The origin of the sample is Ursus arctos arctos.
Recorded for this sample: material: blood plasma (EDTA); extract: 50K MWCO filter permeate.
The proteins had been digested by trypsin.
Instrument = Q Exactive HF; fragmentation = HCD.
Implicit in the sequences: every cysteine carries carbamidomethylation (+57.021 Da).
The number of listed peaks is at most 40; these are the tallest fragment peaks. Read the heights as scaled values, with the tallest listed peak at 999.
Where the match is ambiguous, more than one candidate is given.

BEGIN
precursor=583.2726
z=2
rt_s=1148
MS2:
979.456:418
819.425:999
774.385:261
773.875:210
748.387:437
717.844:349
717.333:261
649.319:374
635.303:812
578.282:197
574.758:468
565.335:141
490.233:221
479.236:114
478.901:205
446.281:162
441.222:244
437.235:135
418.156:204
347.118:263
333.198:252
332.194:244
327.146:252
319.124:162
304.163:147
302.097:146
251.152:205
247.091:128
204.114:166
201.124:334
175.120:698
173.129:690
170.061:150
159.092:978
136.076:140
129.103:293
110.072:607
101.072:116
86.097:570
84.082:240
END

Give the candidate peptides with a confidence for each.
WCAIGHHER
Posterior probability: 99%

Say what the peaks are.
{"y7": 819.43, "imm W": 159.09, "y5": 635.30, "y1": 175.12, "imm H": 110.07, "imm L/I": 86.10, "prec-17^2+": 574.76, "y6": 748.39, "y8": 979.46, "b2": 347.12, "y3": 441.22, "y8^2+": 490.23, "b3": 418.16, "y4": 578.28, "a2": 319.12, "y2": 304.16}

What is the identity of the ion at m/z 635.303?
The peak at m/z 635.303 is assigned to y5, which represents the last 5 residues (GHHER), charge 1+.

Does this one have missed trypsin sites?
No missed sites.

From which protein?
Serotransferrin (TF, A0A452RUE7, Ursus americanus), residues 369 to 377; number of other genes with the same peptide: 2.